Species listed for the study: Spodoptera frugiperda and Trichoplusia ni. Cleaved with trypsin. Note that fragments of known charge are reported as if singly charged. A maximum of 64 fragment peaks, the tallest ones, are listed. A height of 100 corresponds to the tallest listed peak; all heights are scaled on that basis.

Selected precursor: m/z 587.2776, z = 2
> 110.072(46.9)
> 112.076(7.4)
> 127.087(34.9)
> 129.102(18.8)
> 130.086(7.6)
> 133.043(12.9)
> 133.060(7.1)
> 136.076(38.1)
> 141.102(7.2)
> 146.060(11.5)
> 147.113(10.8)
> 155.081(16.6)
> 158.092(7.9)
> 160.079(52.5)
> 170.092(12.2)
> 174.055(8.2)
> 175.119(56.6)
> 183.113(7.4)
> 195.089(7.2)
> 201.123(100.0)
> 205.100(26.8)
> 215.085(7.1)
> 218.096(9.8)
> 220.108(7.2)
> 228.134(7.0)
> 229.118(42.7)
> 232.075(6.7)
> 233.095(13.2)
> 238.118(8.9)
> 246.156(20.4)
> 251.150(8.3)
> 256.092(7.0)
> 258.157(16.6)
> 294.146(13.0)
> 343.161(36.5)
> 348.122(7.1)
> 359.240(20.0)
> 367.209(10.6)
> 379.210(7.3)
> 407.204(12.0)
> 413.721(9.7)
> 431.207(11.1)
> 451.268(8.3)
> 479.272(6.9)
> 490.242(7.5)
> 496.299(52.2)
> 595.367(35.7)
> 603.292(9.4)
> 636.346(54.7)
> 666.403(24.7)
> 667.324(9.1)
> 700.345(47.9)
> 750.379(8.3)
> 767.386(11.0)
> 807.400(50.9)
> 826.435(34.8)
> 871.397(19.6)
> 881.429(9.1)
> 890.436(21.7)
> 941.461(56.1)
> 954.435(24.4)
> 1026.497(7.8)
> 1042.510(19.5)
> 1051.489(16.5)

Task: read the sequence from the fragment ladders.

The precursor ion at m/z 587.2776 carries charge 2+, so its neutral mass is 1172.541 Da.

The y ladder begins at 19.018 (water plus a proton) and is read from the C-terminus:
y1 175.119: +156.101 = R
y2 246.156: +71.037 = A
y3 359.240: +113.084 = L/I
y4 496.299: +137.059 = H
y5 595.367: +99.068 = V
y6 666.403: +71.036 = A
y7 826.435: +160.032 = C(+57.02)
y8 941.461: +115.026 = D
y9 1042.510: +101.049 = T
Remaining mass between the last y ion and MH+: 131.04 = M

We read the b series from the N-terminus, starting from a proton (1.007):
b2 233.095: +232.088 = a gap that may be M + T (this step gives no order)
b3 348.122: +115.027 = D

We match the spectrum to MTDC[Carbamidomethyl]AVHLAR, calculated mass 1172.543 Da. Note that the steps do not separate L from I.

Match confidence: 99%
Fragment matches: 110.072 Imm-H, 133.043 Imm-C(cam), 158.092 y1-NH3, 175.119 y1, 205.100 a2, 215.085 b2-H2O, 233.095 b2, 246.156 y2, 348.122 b3, 359.240 y3, 413.721 y7++, 479.272 y4-NH3, 496.299 y4, 595.367 y5, 666.403 y6, 826.435 y7, 941.461 y8, 1042.510 y9